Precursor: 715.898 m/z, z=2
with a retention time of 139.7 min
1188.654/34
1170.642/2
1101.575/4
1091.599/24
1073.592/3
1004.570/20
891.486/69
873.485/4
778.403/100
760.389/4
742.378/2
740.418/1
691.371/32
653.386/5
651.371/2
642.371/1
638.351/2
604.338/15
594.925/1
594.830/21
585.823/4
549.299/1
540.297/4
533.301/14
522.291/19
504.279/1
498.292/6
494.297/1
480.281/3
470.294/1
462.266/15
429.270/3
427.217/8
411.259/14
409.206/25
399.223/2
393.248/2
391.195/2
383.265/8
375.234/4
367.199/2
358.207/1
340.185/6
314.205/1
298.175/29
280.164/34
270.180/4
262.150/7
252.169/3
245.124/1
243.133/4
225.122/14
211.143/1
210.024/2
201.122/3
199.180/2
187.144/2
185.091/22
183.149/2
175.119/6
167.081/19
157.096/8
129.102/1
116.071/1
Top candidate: [Acetyl]-SLPSLLSSAASLSR
ID confidence: 99%
Next best: nothing close
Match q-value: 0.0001 | Precursor neutral mass: 1429.781 Da | Residues the ladder does not order: none
Fragment assignments: 175.119 y1 +R, 262.150 y2 +S, 375.234 y3 +L, 462.266 y4 +S, 533.301 y5 +A, 604.338 y6 +A, 691.371 y7 +S, 778.403 y8 +S, 891.486 y9 +L, 1004.570 y10 +L, 1091.599 y11 +S, 1188.654 y12 +P, 594.830 y12++, 651.371 y13++ +L, 243.133 b2 +[Acetyl]-SL, 340.185 b3 +P, 427.217 b4 +S, 540.297 b5 +L, 653.386 b6 +L, 740.418 b7 +S, 245.124 y2-NH3, 358.207 y3-NH3, 760.389 y8-H2O, 1073.592 y11-H2O, 1170.642 y12-H2O, 585.823 y12-H2O++, 642.371 y13-H2O++, 225.122 b2-H2O, 409.206 b4-H2O, 522.291 b5-H2O, 399.223 a4, 157.096 int. PS-CO, 167.081 int. PS-H2O, 183.149 int. LP-CO, 185.091 int. PS, 201.122 int. SL, 211.143 int. LP, 280.164 int. LPS-H2O, 298.175 int. LPS, 314.205 int. SLL, 411.259 int. LPSL, 498.292 int. PSLLS

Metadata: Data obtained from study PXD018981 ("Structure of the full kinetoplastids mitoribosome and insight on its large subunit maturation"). Species in the dataset: Leishmania tarentolae and Trypanosoma cruzi cruzi. Proteins were digested with trypsin. MS/MS acquired on Q Exactive.